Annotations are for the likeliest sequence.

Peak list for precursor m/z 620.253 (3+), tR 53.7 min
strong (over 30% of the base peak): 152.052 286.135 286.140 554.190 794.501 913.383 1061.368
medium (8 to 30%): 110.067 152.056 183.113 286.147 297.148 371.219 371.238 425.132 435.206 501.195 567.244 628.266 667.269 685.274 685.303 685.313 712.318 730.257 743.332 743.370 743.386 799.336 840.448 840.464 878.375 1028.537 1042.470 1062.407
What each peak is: y5 at 628.266; y6 at 685.274; y8 at 913.383; b6 at 501.195; b9 at 730.257; b12 at 1061.368; y6-H2O at 667.269; int DLG at 286.140
Interpretation: SGGPSDGGDSEDLGDHDEL
ID confidence: high, 90%
Next best: none
Modified residues: none
Share of listed intensity explained: 28%
Bond coverage: 6 of 18
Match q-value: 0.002
Protein: Uncharacterized protein (CHLRE_02g080700v5, A8I7T8)

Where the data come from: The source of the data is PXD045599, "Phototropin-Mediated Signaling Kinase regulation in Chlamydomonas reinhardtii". Source species: Chlamydomonas reinhardtii. The enzyme used for digestion was trypsin. Instrument = TripleTOF 5600.